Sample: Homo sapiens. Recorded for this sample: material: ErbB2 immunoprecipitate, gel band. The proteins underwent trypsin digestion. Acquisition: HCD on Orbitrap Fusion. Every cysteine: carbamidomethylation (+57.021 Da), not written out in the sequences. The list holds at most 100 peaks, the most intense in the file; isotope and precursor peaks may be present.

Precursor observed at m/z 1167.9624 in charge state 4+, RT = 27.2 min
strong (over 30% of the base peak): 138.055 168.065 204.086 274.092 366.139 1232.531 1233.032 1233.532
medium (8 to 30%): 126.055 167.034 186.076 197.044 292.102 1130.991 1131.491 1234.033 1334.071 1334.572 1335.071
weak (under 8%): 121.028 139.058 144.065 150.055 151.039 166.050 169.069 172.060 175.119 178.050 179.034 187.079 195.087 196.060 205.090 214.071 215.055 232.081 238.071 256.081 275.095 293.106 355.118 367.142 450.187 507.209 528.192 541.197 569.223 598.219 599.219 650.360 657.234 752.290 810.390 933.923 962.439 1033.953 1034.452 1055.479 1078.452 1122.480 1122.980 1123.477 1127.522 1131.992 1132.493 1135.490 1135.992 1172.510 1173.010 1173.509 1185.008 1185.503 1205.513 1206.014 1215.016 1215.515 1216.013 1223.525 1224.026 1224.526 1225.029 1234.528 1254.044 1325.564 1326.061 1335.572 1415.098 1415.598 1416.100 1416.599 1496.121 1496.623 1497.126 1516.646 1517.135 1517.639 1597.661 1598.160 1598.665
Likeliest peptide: GHCWGPGPTQCVN(+2407.85)CSQFLR
Chance of being right: 0.90
Chemical formula: C187H290N38O94S3; Theoretical neutral mass: 4667.8243 Da; Precursor mass error: -0.8 ppm; Matched intensity: 81%; Protein match: Receptor tyrosine-protein kinase erbB-2 (ERBB2, P04626); Position in protein: 518-536; Neutral mass: 4667.820 Da
Matched peaks: {"175.119": "y1", "650.360": "y5", "810.390": "y6", "1033.953": "y17++", "195.087": "b2", "355.118": "b3", "541.197": "b4", "598.219": "b5", "752.290": "b7", "1078.452": "b10", "138.055": "HexNAc fragment oxonium", "144.065": "HexNAc fragment oxonium", "168.065": "HexNAc-2H2O oxonium", "186.076": "HexNAc-H2O oxonium", "204.086": "HexNAc oxonium", "274.092": "NeuAc-H2O oxonium", "292.102": "NeuAc oxonium", "366.139": "HexHexNAc oxonium", "528.192": "Hex2HexNAc oxonium", "657.234": "HexHexNAcNeuAc oxonium", "1130.991": "Y0++", "1232.531": "Y1++", "1334.071": "Y2++", "1415.098": "Y3++", "1496.121": "Y4++", "139.058": "HexNAc fragment oxonium isotope", "169.069": "HexNAc-2H2O oxonium isotope", "187.079": "HexNAc-H2O oxonium isotope", "205.090": "HexNAc oxonium isotope", "275.095": "NeuAc-H2O oxonium isotope", "293.106": "NeuAc oxonium isotope", "367.142": "HexHexNAc oxonium isotope", "599.219": "b5 isotope", "1034.452": "y17++ isotope", "1131.491": "Y0++ isotope", "1131.992": "Y0++ 2nd isotope", "1132.493": "Y0++ 3rd isotope", "1233.032": "Y1++ isotope", "1233.532": "Y1++ 2nd isotope", "1234.033": "Y1++ 3rd isotope", "1334.572": "Y2++ isotope", "1335.071": "Y2++ 2nd isotope", "1335.572": "Y2++ 3rd isotope", "1415.598": "Y3++ isotope", "1416.100": "Y3++ 2nd isotope", "1416.599": "Y3++ 3rd isotope", "1496.623": "Y4++ isotope", "1497.126": "Y4++ 2nd isotope"}